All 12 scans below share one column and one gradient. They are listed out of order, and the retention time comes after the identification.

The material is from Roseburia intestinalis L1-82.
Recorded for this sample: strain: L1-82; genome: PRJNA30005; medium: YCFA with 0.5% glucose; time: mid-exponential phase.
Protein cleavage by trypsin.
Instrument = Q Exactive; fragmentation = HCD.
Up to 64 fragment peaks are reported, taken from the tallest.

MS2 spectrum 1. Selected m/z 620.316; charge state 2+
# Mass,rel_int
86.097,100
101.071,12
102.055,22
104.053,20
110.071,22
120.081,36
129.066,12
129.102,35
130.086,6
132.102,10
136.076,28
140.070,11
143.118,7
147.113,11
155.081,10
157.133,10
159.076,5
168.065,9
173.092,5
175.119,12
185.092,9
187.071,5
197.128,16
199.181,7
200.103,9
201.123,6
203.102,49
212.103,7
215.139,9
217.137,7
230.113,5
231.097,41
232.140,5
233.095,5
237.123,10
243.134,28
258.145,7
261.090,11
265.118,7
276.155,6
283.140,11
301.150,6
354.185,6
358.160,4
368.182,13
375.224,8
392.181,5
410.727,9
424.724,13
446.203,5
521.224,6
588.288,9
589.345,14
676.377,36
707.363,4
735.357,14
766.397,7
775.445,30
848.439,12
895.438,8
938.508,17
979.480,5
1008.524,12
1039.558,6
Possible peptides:
1) ALHEHFLMEL, almost certain
Marked peaks:
ion	m/z
imm(L/I)	86.097
imm(F)	120.081
y2-H2O	243.134
imm(H)	110.071
imm(E)	102.055
imm(M)	104.053
b6	735.357
b6^2+	368.182
b7^2+	424.724
b7	848.439
a2	157.133
y1	132.102
b5	588.288
b8	979.480
y3	392.181
a6	707.363
tR = 33.4 min

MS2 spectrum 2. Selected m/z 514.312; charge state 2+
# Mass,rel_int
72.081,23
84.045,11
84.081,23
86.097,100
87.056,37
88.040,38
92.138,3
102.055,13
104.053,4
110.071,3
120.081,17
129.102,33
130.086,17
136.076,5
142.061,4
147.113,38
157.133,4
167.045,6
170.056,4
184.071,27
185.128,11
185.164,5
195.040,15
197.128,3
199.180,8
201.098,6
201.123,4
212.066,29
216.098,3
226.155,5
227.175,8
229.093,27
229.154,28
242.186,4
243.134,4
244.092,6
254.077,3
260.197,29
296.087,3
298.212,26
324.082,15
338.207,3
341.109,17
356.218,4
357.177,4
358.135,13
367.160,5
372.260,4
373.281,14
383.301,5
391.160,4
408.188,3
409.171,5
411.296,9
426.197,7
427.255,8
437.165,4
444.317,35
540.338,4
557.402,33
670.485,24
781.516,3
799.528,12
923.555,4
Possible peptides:
1) NNELIALLK, almost certain
Marked peaks:
ion	m/z
imm(L/I)	86.097
y1	147.113
a1	87.056
y4	444.317
y5	557.402
y1-H2O	129.102
b2-NH3	212.066
y2	260.197
b2	229.093
internal-LIA	298.212
y6	670.485
imm(K-NH3)	84.081
y1-NH3	130.086
b3-NH3	341.109
y3	373.281
b3	358.135
imm(E)	102.055
y7	799.528
imm(E-H2O)	84.045
internal-IA	185.128
internal-LIAL	411.296
internal-ELIA	427.255
internal-LI	227.175
internal-LI-CO	199.180
a2	201.098
internal-NE	244.092
y2-H2O	242.186
internal-EL	243.134
internal-IA-CO	157.133
internal-ELI	356.218
internal-NEL	357.177
internal-NE-CO	216.098
internal-ELI-H2O	338.207
y7-H2O	781.516
tR = 39.8 min

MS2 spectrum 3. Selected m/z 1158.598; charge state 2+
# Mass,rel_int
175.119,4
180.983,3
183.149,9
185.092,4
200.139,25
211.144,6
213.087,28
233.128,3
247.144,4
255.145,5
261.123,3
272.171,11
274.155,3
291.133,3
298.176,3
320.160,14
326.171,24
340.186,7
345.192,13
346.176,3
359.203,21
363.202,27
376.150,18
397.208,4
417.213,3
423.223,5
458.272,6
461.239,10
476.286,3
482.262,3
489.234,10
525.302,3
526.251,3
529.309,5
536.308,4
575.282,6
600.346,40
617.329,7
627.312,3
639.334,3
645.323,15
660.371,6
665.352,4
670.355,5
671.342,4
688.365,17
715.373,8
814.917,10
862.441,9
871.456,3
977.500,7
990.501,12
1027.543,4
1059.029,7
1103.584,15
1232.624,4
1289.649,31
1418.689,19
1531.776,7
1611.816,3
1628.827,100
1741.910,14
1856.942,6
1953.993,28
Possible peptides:
1) AKYPDLPIEGELQFDAAVSPR, almost certain
Marked peaks:
ion	m/z
y15	1628.827
y6	600.346
y12	1289.649
internal-PD	213.087
y18	1953.993
b3	363.202
b2	200.139
internal-PDL	326.171
y3	359.203
y13	1418.689
internal-YPD	376.150
b6	688.365
y12^2+	645.323
y10	1103.584
y16	1741.910
b3-H2O	345.192
y9	990.501
y2	272.171
internal-YPDL	489.234
y15^2+	814.917
internal-LP-CO	183.149
y8	862.441
y7	715.373
internal-PIE	340.186
y19^2+	1059.029
y18^2+	977.500
y14	1531.776
a6	660.371
b5	575.282
internal-LP	211.144
y17	1856.942
y4	458.272
y5	529.309
y2-NH3	255.145
internal-PDLP	423.223
b6-H2O	670.355
y1	175.119
y11	1232.624
b6-NH3	671.342
internal-SP	185.092
b9	1027.543
internal-PDLPI	536.308
internal-PDLPIE	665.352
internal-PIEG	397.208
internal-PIEGEL	639.334
internal-PIEGE	526.251
y16^2+	871.456
internal-YP	261.123
b3-NH3	346.176
internal-YP-CO	233.128
tR = 44.6 min

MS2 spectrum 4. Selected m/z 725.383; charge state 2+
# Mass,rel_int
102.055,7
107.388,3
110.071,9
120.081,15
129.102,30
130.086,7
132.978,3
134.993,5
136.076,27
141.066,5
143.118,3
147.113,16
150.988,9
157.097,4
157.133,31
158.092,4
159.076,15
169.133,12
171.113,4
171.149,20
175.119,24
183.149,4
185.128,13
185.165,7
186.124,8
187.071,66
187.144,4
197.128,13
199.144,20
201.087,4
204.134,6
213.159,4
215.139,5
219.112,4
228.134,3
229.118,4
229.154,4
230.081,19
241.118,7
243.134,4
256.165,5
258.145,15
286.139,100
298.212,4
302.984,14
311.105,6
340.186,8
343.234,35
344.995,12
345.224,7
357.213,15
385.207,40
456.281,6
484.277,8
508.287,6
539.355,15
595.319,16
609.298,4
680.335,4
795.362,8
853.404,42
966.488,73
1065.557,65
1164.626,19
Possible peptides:
1) GEVVVIEESYGIR, almost certain
Marked peaks:
ion	m/z
b3	286.139
y8	966.488
b2	187.071
y9	1065.557
y7	853.404
b4	385.207
imm(Y)	136.076
y1	175.119
internal-VV-CO	171.149
internal-VV	199.144
y10	1164.626
y5	595.319
a2	159.076
a3	258.145
a4	357.213
b5	484.277
imm(E)	102.055
y3	345.224
internal-VI-CO	185.165
y4	508.287
a5	456.281
internal-IE-CO	215.139
internal-VI	213.159
y1-NH3	158.092
internal-IE	243.134
internal-VVV	298.212
internal-EV	229.118
internal-GI	171.113
internal-GI-CO	143.118
tR = 34.5 min

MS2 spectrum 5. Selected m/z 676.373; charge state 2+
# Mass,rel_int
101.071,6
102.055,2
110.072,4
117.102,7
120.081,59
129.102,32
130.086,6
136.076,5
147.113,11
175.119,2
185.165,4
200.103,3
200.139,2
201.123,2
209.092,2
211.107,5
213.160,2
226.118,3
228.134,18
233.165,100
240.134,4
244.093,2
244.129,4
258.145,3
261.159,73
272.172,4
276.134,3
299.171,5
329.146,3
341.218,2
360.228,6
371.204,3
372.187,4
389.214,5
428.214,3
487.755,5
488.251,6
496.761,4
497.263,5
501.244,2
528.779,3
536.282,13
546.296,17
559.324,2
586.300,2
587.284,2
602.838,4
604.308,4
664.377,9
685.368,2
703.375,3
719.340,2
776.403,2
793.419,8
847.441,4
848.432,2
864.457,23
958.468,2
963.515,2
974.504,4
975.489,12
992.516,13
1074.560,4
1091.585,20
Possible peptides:
1) FIVQAEKFQNK, almost certain
Marked peaks:
ion	m/z
a2	233.165
b2	261.159
imm(F)	120.081
y1-H2O	129.102
y7	864.457
b9	1091.585
internal-VQ	228.134
b9^2+	546.296
y4	536.282
y8	992.516
y8-NH3	975.489
y1	147.113
y5	664.377
y6	793.419
imm(Q)	101.071
y8-NH3^2+	488.251
b3	360.228
y1-NH3	130.086
y3	389.214
y8-H2O^2+	487.755
internal-VQA	299.171
y8^2+ M+1	497.263
y10^2+	602.838
internal-EK-H2O	240.134
y8^2+	496.761
b9-NH3	1074.560
y8-H2O	974.504
internal-IV-CO	185.165
y2-NH3	244.129
y3-NH3	372.187
y3-H2O	371.204
internal-QA	200.103
internal-EK	258.145
internal-FQ	276.134
internal-QAE	329.146
internal-VQAE	428.214
internal-IV	213.160
imm(E)	102.055
b5	559.324
internal-VQ-CO	200.139
internal-IVQ	341.218
tR = 19.2 min

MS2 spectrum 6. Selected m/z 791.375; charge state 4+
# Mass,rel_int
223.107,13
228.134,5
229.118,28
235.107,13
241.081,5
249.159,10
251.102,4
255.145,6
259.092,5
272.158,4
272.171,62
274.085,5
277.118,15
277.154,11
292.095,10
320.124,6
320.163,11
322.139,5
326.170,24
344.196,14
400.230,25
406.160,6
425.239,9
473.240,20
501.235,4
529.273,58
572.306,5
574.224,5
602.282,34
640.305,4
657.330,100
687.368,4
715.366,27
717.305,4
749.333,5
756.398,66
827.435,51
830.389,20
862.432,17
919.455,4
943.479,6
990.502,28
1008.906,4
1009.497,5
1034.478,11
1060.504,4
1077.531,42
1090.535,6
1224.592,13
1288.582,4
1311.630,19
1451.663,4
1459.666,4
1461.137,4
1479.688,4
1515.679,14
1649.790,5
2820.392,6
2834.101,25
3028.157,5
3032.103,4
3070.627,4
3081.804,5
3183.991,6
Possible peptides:
1) DLPVFEELFGDGSQLGM(ox)SFSYAVQEQPR, almost certain
Marked peaks:
ion	m/z
y5	657.330
y6	756.398
y2	272.171
y4	529.273
y7	827.435
y9	1077.531
internal-PVFEE	602.282
y8	990.502
b2	229.118
internal-PVFEEL	715.366
y3	400.230
b3	326.170
b7	830.389
internal-PVFE	473.240
y11	1311.630
internal-FE	277.118
y13	1515.679
internal-PVF	344.196
internal-SY-CO	223.107
y10	1224.592
internal-SF	235.107
y5-H2O^2+	320.163
internal-GM(ox)S	292.095
b4	425.239
internal-FGD	320.124
y2-NH3	255.145
b8	943.479
b9	1090.535
internal-FEE	406.160
internal-GM(ox)S-H2O	274.085
internal-VQ	228.134
internal-SFS	322.139
internal-EE	259.092
internal-EE-H2O	241.081
b5	572.306
y5-NH3	640.305
y9-NH3	1060.504
internal-SY	251.102
tR = 77.6 min

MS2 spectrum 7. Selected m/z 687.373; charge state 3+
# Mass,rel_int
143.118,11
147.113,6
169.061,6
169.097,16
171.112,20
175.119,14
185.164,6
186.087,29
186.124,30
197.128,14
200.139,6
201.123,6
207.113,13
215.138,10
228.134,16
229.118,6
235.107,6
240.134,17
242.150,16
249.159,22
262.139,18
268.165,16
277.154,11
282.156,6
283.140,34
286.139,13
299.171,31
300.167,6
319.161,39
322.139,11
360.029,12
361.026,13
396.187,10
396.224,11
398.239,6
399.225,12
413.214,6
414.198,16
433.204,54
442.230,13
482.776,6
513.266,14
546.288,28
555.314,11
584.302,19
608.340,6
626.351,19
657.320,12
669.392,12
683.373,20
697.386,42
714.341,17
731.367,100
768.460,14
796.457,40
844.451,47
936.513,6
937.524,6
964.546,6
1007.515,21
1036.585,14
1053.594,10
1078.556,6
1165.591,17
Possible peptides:
1) LGIDGVAAVVSAYIGQINGKD, almost certain
Marked peaks:
ion	m/z
y7	731.367
y4	433.204
y8	844.451
b8	697.386
b9	796.457
y3	319.161
internal-IGQ	299.171
internal-GK	186.124
internal-GQ	186.087
y5	546.288
internal-YI-CO	249.159
y9	1007.515
b2	171.112
b7	626.351
y2	262.139
y7-NH3	714.341
y11	1165.591
internal-QI	242.150
internal-IN	228.134
a9	768.460
internal-AY-CO	207.113
internal-GID	286.139
y6-NH3	657.320
b4	399.225
a8	669.392
internal-SAY	322.139
a2	143.118
b6	555.314
internal-YI	277.154
b12	1053.594
internal-ID-CO	201.123
b11-H2O	964.546
internal-AY	235.107
b7-H2O	608.340
internal-GQIN	413.214
internal-ID	229.118
y10	1078.556
internal-IN-CO	200.139
internal-NGK	300.167
tR = 72.6 min

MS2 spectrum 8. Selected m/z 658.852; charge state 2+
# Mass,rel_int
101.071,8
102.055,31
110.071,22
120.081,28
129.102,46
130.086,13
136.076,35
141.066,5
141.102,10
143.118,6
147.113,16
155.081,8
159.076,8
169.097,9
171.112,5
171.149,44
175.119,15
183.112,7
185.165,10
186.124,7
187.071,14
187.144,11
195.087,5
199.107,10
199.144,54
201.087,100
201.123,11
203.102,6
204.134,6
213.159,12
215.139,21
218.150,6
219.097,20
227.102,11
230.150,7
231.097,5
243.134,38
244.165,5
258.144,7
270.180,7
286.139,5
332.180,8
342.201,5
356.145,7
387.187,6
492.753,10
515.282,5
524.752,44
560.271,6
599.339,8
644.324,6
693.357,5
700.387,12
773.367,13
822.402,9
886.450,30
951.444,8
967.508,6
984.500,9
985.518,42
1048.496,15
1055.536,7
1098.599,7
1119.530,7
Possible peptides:
1) GEVTKEELVIEA, almost certain
Marked peaks:
ion	m/z
y2-H2O	201.087
b9	985.518
imm(E)	102.055
b8	886.450
y2	219.097
b2	187.071
b7	773.367
a2	159.076
y3	332.180
a3	258.144
b10	1098.599
b4	387.187
b9-H2O	967.508
b6	644.324
b3	286.139
internal-ELV	342.201
b5	515.282
tR = 28.2 min

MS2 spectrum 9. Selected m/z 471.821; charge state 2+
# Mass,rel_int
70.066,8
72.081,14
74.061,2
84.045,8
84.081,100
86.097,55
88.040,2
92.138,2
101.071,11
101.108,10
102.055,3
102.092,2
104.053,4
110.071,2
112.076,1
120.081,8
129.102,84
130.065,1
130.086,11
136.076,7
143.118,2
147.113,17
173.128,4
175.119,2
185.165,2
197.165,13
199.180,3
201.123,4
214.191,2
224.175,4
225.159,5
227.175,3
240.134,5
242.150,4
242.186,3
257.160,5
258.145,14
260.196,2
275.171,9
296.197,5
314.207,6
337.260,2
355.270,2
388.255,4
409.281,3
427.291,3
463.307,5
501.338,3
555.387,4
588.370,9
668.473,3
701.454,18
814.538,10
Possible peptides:
1) KLLSLLQK, almost certain
Marked peaks:
ion	m/z
imm(K-NH3)	84.081
y1-H2O	129.102
imm(L/I)	86.097
y6	701.454
y1	147.113
y2-NH3	258.145
imm(Q)	101.071
y1-NH3	130.086
a1	101.108
y7	814.538
y5	588.370
y2	275.171
imm(Q-NH3)	84.045
internal-LLS	314.207
internal-LLS-H2O	296.197
b2-NH3	225.159
y2-H2O	257.160
precursor-NH3^2+	463.307
b2-H2O	224.175
y3	388.255
b5	555.387
internal-LLSL	427.291
b2	242.186
y4	501.338
b6	668.473
b3-H2O	337.260
a2	214.191
b3	355.270
tR = 22.8 min

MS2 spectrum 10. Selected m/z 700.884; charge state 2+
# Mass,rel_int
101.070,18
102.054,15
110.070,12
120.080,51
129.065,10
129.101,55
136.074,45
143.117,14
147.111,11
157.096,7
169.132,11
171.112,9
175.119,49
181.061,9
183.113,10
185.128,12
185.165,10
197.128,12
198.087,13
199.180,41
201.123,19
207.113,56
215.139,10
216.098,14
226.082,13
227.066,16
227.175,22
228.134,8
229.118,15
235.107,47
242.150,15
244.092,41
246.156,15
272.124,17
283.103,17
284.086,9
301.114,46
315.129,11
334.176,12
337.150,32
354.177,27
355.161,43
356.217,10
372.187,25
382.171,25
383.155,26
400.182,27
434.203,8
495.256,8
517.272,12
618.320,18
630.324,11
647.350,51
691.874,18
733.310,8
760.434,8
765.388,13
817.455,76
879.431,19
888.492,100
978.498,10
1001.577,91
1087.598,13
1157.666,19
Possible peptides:
1) QDGVIAGLPVFER, almost certain
Marked peaks:
ion	m/z
y8	888.492
y9	1001.577
y7	817.455
internal-GV-CO	129.101
imm(F)	120.080
y5	647.350
y1	175.119
b3	301.114
b2	244.092
b4	400.182
b4-NH3	383.155
b4-H2O	382.171
a4	372.187
y11	1157.666
a1	101.070
precursor-H2O^2+	691.874
internal-DGV	272.124
b3-H2O	283.103
b2-NH3	227.066
internal-IAG	242.150
imm(E)	102.054
internal-GL-CO	143.117
a2	216.098
b2-H2O	226.082
internal-PV	197.128
internal-IA	185.128
internal-PV-CO	169.132
y5-NH3	630.324
internal-AG	129.065
internal-GL	171.112
b3-NH3	284.086
y3-NH3	434.203
y6	760.434
b5-H2O	495.256
internal-GV	157.096
Probable co-eluting peptide: SFVAGADISEM(ox)VNFTAAEAR (3+), giving b2 235.107, y2 246.156, b3 334.176, y5 517.272, y6 618.320, y7 765.388, y8 879.431, y9 978.498
tR = 45.6 min

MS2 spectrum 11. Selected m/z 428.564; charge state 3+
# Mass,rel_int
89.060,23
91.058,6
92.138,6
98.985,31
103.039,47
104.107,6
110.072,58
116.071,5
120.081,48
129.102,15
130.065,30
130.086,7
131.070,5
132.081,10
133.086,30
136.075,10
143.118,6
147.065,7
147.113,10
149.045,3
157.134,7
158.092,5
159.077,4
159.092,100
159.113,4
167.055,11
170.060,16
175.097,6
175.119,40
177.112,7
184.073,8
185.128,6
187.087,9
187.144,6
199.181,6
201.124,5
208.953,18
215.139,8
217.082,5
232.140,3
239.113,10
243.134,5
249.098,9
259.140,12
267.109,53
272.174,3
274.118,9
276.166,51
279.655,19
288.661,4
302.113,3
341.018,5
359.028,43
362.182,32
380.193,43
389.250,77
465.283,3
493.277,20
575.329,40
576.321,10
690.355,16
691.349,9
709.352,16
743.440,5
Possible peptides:
1) HELLTDWLTR, almost certain
Marked peaks:
ion	m/z
imm(W)	159.092
y3	389.250
imm(H)	110.072
b2	267.109
y2	276.166
b3	380.193
y1	175.119
y4	575.329
b3-H2O	362.182
b4	493.277
y4-NH3^2+	279.655
y5	690.355
b6	709.352
y2-NH3	259.140
a2	239.113
internal-DW-CO	274.118
b2-H2O	249.098
internal-LT	215.139
internal-LT-CO	187.144
internal-EL	243.134
y1-NH3	158.092
internal-TD	217.082
b5-H2O^2+	288.661
internal-DW	302.113
a4	465.283
tR = 38.2 min

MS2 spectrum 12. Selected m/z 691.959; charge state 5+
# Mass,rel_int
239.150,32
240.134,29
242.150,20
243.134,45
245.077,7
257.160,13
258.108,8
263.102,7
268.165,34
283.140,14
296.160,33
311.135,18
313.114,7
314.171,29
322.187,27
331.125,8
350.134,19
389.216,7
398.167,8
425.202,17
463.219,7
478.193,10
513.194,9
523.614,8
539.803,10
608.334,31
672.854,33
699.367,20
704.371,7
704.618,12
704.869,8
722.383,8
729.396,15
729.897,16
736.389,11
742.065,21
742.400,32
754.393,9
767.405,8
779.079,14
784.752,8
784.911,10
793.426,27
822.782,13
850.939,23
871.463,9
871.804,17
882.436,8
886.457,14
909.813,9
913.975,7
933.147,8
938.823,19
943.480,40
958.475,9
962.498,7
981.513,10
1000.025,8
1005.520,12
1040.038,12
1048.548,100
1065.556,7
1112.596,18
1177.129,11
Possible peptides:
1) EAIEAGASDFIQKPINADQIEHIITSRFEGR, almost certain
Marked peaks:
ion	m/z
y18^2+	1048.548
internal-IE	243.134
y16^2+	943.480
b3-H2O	296.160
y11^2+	672.854
y19^3+ M+1	742.400
y10^2+	608.334
b3	314.171
y13^2+	793.426
y14^2+	850.939
y19^3+	742.065
y18^3+	699.367
internal-IQ	242.150
internal-SDF	350.134
y24^3+	938.823
y19^2+	1112.596
b4-H2O	425.202
y22^3+ M+1	871.804
y12^2+ M+1	729.897
y12^2+	729.396
y15^2+	886.457
internal-QK	257.160
y18-NH3^2+	1040.038
y13-NH3^2+	784.911
y9^2+	539.803
y26^3+	981.513
y23^3+	909.813
y22^3+	871.463
internal-GASD	331.125
internal-EAG	258.108
y17^2+	1000.025
y20^3+	784.752
internal-SDFI	463.219
internal-DF	263.102
internal-FIQ	389.216
y25^3+	962.498
tR = 49.3 min